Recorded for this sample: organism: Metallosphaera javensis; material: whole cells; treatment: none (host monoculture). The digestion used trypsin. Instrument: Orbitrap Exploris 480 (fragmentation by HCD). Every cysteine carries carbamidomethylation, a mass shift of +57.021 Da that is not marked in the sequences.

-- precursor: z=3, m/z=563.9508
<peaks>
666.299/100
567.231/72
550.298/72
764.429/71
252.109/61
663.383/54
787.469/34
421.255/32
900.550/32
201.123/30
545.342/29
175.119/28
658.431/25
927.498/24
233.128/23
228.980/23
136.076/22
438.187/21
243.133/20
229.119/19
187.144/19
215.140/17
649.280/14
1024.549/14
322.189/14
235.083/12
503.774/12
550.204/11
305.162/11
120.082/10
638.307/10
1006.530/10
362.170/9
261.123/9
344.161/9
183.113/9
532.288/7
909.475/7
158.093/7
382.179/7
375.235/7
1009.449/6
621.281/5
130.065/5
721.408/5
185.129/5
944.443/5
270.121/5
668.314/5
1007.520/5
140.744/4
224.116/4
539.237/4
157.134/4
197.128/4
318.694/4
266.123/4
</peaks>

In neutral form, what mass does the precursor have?
From (m/z − 1.00728) × 3 we get 1688.831 Da.

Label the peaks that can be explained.
175.119 y1
322.189 y2
421.255 y3
550.298 y4
663.383 y5
764.429 y6
927.498 y7
1024.549 y8
252.109 b2
438.187 b3
567.231 b4
666.299 b5
382.179 b6(2+)
158.093 y1-NH3
305.162 y2-NH3
532.288 y4-H2O
909.475 y7-H2O
1006.530 y8-H2O
1007.520 y8-NH3
503.774 y8-H2O(2+)
235.083 b2-NH3
550.204 b4-NH3
1009.449 b8-H2O
224.116 a2
539.237 a4
638.307 a5
187.144 internal TL-CO
197.128 internal VP
201.123 internal EV-CO
215.140 internal TL
229.119 internal EV
233.128 internal PY-CO
243.133 internal LE
261.123 internal PY
344.161 internal PYT-H2O
362.170 internal PYT
120.082 immonium F
136.076 immonium Y

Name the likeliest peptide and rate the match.
1. NHWEVPYTLEVFR, probability 0.99